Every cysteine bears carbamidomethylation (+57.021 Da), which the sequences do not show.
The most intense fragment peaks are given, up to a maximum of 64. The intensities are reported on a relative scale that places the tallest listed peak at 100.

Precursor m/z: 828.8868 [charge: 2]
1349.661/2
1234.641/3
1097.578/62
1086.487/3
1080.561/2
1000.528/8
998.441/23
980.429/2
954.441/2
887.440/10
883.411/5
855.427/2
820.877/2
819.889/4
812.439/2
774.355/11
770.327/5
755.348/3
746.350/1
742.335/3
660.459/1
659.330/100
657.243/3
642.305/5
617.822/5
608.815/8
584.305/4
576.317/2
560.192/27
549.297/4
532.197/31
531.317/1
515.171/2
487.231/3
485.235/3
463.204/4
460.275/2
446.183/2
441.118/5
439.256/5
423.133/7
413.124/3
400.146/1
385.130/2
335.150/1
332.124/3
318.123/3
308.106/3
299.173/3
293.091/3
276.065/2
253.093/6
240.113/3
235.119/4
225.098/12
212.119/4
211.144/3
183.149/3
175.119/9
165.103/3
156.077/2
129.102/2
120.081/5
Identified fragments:
m/z 659.330: y6
m/z 1097.578: y10
m/z 532.197: a4
m/z 560.192: b4
m/z 998.441: b8
m/z 225.098: int DH-CO
m/z 774.355: y7
m/z 887.440: y8
m/z 175.119: y1
m/z 1000.528: y9
m/z 608.815: y11-H2O^2
m/z 423.133: b3
m/z 253.093: int DH
m/z 883.411: b7
m/z 439.256: int PLLD
m/z 770.327: b6
m/z 617.822: y11^2
m/z 642.305: y6-NH3
m/z 120.081: imm(F)
m/z 463.204: y4
m/z 235.119: int HP
m/z 819.889: prec-H2O^2
m/z 549.297: y10^2
m/z 211.144: int PL
m/z 742.335: a6
m/z 318.123: y2-NH3
m/z 413.124: int CDH
m/z 1234.641: y11
m/z 755.348: y13^2
m/z 308.106: b2
m/z 657.243: b5
m/z 183.149: int PL-CO
m/z 1349.661: y12
m/z 1080.561: y10-NH3
m/z 446.183: y4-NH3
m/z 276.065: int CD
m/z 980.429: b8-H2O
m/z 746.350: y13-H2O^2
m/z 335.150: y2
What it could be: {"FCDHPLLDPVGACR": 0.99}
Molecular formula: C71H109N21O21S2
Theoretical neutral mass: 1655.7548 Da
Share of listed intensity explained: 87%
Source protein: NADH-quinone oxidoreductase (nuoG, Q0RRW2)
Residues: 48-61
Protein's organism: Frankia alni
Observed mass: 1655.759 Da
Order taken from the database: P9-V10, G11-A12

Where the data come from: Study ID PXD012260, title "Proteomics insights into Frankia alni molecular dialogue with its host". Material from Frankia alni ACN14a was analysed. Conditions of this sample: strain: ACN14a. Proteins were cut into peptides with trypsin. The experiment used Q Exactive as its mass spectrometer.